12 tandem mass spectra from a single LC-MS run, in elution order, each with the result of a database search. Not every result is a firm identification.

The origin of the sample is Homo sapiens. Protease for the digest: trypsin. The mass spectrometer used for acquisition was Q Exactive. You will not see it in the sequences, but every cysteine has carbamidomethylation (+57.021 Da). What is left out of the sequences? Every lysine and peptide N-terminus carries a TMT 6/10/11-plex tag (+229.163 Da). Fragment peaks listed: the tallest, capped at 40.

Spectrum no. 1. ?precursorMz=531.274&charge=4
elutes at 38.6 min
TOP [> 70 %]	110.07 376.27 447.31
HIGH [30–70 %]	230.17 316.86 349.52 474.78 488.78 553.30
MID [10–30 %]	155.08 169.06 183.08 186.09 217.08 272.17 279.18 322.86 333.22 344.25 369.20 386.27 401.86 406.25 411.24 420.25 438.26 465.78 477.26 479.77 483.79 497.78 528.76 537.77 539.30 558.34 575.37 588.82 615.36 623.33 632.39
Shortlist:
1. RPLS(+79.97)SSHEASEGQAK | likely, 75%
2. RPLSSS(+79.97)HEASEGQAK | long shot, 10%
3. RPLSS(+79.97)SHEASEGQAK | long shot, 10%
The peaks do not settle the modification site.
Peak labels, assuming the first: 447.31 y2 | 376.27 y1 | 110.07 imm(H) | 230.17 intact tag | 488.78 b7-H3PO4++ | 553.30 b8-H3PO4++ | 632.39 y4 | 420.25 b6-H3PO4++ | 528.76 b7-H2O++ | 588.82 b9-H3PO4++ | 558.34 y3-NH3 | 537.77 b7++ | 615.36 y4-NH3 | 333.22 b4-H3PO4++ | 401.86 b8+++ | 186.09 internal-GQ | 386.27 b1 | 217.08 internal-SE | 575.37 y3

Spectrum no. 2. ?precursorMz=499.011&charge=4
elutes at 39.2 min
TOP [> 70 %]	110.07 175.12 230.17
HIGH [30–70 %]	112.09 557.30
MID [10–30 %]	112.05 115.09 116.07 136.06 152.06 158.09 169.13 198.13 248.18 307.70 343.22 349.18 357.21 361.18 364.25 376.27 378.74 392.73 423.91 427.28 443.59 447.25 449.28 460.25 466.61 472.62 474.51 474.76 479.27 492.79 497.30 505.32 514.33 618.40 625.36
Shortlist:
1. RAGQAALSERS(+79.97)PVADR | very likely, 95%
Matched intensity: 49%
Order not fixed by the main ion series: R1-G3, Q4-A5, E9-R10, A14-D15
Peak labels: 175.12 y1 | 230.17 intact tag | 557.30 y5 | 112.09 imm(R-NH3) | 392.73 b6++ | 474.51 p-H3PO4++++ | 158.09 y1-NH3 | 474.76 p-H3PO4++++ M+1 | 357.21 b5++ | 497.30 b3-NH3 | 492.79 b8++ | 514.33 b3 | 625.36 b4-NH3 | 449.28 b7++ | 460.25 y4 | 423.91 b10+++ | 361.18 y3

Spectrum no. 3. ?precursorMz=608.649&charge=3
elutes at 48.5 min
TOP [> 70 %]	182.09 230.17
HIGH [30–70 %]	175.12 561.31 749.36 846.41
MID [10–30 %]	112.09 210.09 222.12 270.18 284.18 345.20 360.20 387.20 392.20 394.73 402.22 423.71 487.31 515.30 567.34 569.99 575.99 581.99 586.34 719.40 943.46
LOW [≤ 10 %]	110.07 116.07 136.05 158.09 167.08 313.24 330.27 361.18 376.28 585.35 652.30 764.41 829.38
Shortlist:
1. DGLAPEKTS(+79.97)PDR | very likely, 90%
2. DGLAPEKT(+79.97)SPDR | long shot, 10%
The peaks do not settle the modification site.
Matched intensity: 39%
Order not fixed by the main ion series: P5-K7, T8-S9, P10-D11
Peak labels, assuming the first: 230.17 intact tag | 175.12 y1 | 586.34 b4 | 515.30 b3 | 387.20 y3 | 487.31 a3 | 575.99 p-H3PO4+++ | 112.09 imm(R-NH3) | 402.22 b2 | 345.20 b1 | 585.35 b7++ | 158.09 y1-NH3

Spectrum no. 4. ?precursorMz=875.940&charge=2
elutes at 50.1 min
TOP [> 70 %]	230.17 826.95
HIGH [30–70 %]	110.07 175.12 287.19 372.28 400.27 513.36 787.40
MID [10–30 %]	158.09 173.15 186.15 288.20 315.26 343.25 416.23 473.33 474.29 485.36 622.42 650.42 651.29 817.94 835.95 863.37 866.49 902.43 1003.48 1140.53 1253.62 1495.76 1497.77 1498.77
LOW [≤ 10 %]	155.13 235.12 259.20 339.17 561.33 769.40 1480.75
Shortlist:
1. GILHTDSQSQS(+79.97)LR | long shot, 35%
2. GILHTDS(+79.97)QSQSLR | long shot, 30%
3. GILHTDSQS(+79.97)QSLR | long shot, 30%
The peaks do not settle the modification site.
Peak labels, assuming the first: 230.17 intact tag | 826.95 p-H3PO4++ | 400.27 b2 | 787.40 y7-H3PO4 | 513.36 b3 | 287.19 b1 | 372.28 a2 | 175.12 y1 | 110.07 imm(H) | 866.49 b6 | 1140.53 y10-H3PO4 | 650.42 b4 | 1003.48 y9-H3PO4 | 288.20 y2 | 622.42 a4 | 1253.62 y11-H3PO4 | 485.36 a3 | 158.09 y1-NH3 | 902.43 y8-H3PO4 | 259.20 a1

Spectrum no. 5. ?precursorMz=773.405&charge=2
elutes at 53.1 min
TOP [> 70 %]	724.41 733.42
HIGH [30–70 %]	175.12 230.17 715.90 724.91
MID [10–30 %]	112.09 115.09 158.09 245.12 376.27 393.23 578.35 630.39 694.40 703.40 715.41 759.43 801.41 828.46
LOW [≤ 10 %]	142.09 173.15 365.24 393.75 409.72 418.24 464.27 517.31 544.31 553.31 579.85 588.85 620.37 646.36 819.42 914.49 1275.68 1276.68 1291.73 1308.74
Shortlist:
1. YARS(+79.97)EIVGVSR | near certain, 99%
Matched intensity: 49%
Order not fixed by the main ion series: G8-S10
Peak labels: 724.41 p-H3PO4++ | 230.17 intact tag | 175.12 y1 | 828.46 y8-H3PO4 | 393.23 b1 | 112.09 imm(R-NH3) | 245.12 y2-NH3 | 158.09 y1-NH3 | 630.39 y6 | 759.43 y7 | 544.31 b8-H3PO4++ | 409.72 b5-H3PO4++ | 464.27 b2 | 365.24 a1 | 517.31 y5 | 418.24 y4 | 620.37 b3

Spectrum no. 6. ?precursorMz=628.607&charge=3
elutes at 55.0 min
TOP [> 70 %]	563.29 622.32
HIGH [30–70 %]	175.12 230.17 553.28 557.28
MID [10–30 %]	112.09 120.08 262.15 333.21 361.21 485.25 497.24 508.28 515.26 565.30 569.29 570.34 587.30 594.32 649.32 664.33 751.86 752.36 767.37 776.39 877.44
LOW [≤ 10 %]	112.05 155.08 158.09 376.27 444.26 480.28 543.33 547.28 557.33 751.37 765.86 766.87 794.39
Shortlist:
1. MFGGPGTAS(+79.97)RPSS(+79.97)SR | toss-up, 60%
2. MFGGPGTAS(+79.97)RPS(+79.97)SSR | long shot, 25%
3. MFGGPGTAS(+79.97)RPSSS(+79.97)R | long shot, 5%
The peaks do not settle the modification site.
Peak labels, assuming the first: 622.32 b4 | 230.17 intact tag | 175.12 y1 | 776.39 b6 | 361.21 b1 | 565.30 b3 | 515.26 y5-H3PO4 | 262.15 y2 | 333.21 a1 | 120.08 imm(F) | 112.09 imm(R-NH3) | 508.28 b2 | 877.44 b7 | 594.32 a4 | 587.30 b10-H3PO4++ | 480.28 a2 | 158.09 y1-NH3

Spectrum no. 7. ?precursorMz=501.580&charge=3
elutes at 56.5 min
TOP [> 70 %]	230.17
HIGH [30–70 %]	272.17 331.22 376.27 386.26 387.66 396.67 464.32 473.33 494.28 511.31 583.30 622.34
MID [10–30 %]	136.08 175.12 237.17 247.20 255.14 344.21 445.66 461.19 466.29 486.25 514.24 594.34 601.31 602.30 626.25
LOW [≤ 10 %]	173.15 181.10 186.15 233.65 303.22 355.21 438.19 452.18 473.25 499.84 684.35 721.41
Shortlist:
1. TYQVTPMT(+79.97)PR | very likely, 90%
2. TYQVT(+79.97)PMTPR | long shot, 5%
The peaks do not settle the modification site.
Matched intensity: 51%
Order not fixed by the main ion series: T5-T8
Peak labels, assuming the first: 230.17 intact tag | 622.34 b3 | 272.17 y2 | 583.30 y5-H3PO4 | 494.28 b2 | 331.22 b1 | 175.12 y1 | 594.34 a3 | 486.25 y4-H3PO4 | 136.08 imm(Y) | 466.29 a2 | 255.14 y2-NH3 | 355.21 y3-H3PO4 | 721.41 b4 | 684.35 y6-H3PO4 | 303.22 a1

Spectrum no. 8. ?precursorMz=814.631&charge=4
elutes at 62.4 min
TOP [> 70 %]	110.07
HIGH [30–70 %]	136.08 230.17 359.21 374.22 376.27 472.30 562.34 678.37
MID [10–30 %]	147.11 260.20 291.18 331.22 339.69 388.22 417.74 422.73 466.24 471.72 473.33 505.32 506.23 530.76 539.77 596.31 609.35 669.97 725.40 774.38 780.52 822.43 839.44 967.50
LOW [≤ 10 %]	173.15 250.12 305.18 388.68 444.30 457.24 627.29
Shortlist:
1. ELHS(+79.97)PSSELSSCSHEQALGANYGEK | near certain, 99%
Matched intensity: 75%
Order not fixed by the main ion series: P5-L18, G19-A20
Peak labels: 110.07 imm(H) | 562.34 y3 | 230.17 intact tag | 376.27 y1 | 678.37 b4-H3PO4 | 136.08 imm(Y) | 359.21 b1 | 472.30 b2 | 339.69 b4-H3PO4++ | 725.40 y4 | 967.50 y7 | 471.72 b6-H2O++ | 609.35 b3 | 539.77 b8-H3PO4++ | 505.32 y2 | 839.44 y5 | 388.22 b5-H3PO4++ | 331.22 a1 | 596.31 b9-H3PO4++ | 305.18 b3++ | 444.30 a2 | 388.68 b4++

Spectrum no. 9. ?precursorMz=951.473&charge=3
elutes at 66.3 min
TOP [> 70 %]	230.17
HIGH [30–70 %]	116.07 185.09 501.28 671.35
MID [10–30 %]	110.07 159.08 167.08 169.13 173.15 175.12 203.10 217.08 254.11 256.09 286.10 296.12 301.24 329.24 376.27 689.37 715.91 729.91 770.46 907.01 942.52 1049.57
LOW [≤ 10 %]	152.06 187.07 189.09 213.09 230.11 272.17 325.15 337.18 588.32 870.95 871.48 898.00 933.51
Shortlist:
1. VGDSTPVSEKPVSAAVDANAS(+79.97)ESP | toss-up, 50%
2. VGDSTPVSEKPVSAAVDANASES(+79.97)P | toss-up, 40%
The peaks do not settle the modification site.
Peak labels, assuming the first: 230.17 intact tag | 185.09 y2-H2O | 501.28 b3 | 116.07 y1 | 671.35 b5-H2O | 729.91 b10++ | 203.10 y2 | 942.52 b15++ | 1049.57 b17++ | 159.08 internal-SA | 907.01 b14++ | 301.24 a1 | 217.08 internal-SE | 329.24 b1 | 689.37 b5 | 770.46 internal-PVSEK | 230.11 internal-SAA | 871.48 b13++ | 189.09 internal-ST | 588.32 b4 | 933.51 b15-H2O++ | 187.07 internal-DA | 898.00 b14-H2O++

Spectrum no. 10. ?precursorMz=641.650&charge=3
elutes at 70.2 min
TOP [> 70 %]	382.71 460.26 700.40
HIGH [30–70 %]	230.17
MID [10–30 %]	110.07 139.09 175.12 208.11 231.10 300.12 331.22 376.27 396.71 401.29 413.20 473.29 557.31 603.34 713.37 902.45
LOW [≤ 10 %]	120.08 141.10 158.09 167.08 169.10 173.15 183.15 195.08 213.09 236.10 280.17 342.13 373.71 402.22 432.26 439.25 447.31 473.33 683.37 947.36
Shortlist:
1. TEPSS(+79.97)PLSDPSDIIR | likely, 80%
2. TEPS(+79.97)SPLSDPSDIIR | long shot, 20%
The peaks do not settle the modification site.
Peak labels, assuming the first: 700.40 y6 | 460.26 b2 | 230.17 intact tag | 175.12 y1 | 713.37 b5-H3PO4 | 401.29 y3 | 331.22 b1 | 300.12 internal-SDP | 557.31 b3 | 902.45 y8 | 603.34 y5 | 413.20 internal-PLSD | 432.26 a2 | 158.09 y1-NH3 | 683.37 y6-NH3 | 213.09 internal-DP

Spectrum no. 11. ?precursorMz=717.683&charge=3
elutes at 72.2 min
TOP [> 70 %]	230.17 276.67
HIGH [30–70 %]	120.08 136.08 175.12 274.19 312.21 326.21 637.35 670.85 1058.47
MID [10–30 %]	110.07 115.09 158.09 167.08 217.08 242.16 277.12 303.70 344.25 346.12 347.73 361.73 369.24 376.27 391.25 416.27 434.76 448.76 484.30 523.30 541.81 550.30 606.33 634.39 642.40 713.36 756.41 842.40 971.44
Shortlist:
1. RPS(+79.97)VASSVSEEYFEVR | near certain, 99%
Matched intensity: 67%
Order not fixed by the main ion series: R1-P2, S3-V8, F13-E14
Peak labels: 276.67 b3-H3PO4++ | 230.17 intact tag | 175.12 y1 | 120.08 imm(F) | 1058.47 y8 | 274.19 y2 | 136.08 imm(Y) | 326.21 b4-H3PO4++ | 670.85 b11-H3PO4++ | 713.36 y5 | 842.40 y6 | 448.76 b7-H3PO4++ | 217.08 internal-SE | 606.33 b10-H3PO4++ | 971.44 y7 | 158.09 y1-NH3 | 550.30 y4 | 541.81 b9-H3PO4++ | 361.73 b5-H3PO4++ | 277.12 internal-FE | 346.12 internal-SEE | 242.16 b2++

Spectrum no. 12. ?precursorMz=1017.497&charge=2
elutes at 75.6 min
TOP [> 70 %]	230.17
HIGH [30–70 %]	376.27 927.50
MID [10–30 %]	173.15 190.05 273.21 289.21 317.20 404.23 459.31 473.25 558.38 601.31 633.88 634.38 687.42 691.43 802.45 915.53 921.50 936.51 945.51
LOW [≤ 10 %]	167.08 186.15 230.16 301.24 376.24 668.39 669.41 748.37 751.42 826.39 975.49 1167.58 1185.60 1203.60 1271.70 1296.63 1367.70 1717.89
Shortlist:
1. SSS(+79.97)QENLLDEVM(+15.99)K | near certain, 98%
Matched intensity: 55%
Order not fixed by the main ion series: S3-D9, E10-M12
Peak labels: 230.17 intact tag | 376.27 y1 | 459.31 y2-CH4SO | 687.42 y4-CH4SO | 473.25 b3-H3PO4 | 317.20 b1 | 802.45 y5-CH4SO | 558.38 y3-CH4SO | 915.53 y6-CH4SO | 289.21 a1 | 404.23 b2 | 601.31 b4-H3PO4 | 376.24 a2 | 1185.60 b9-H3PO4 | 751.42 y4 | 1271.70 y9-CH4SO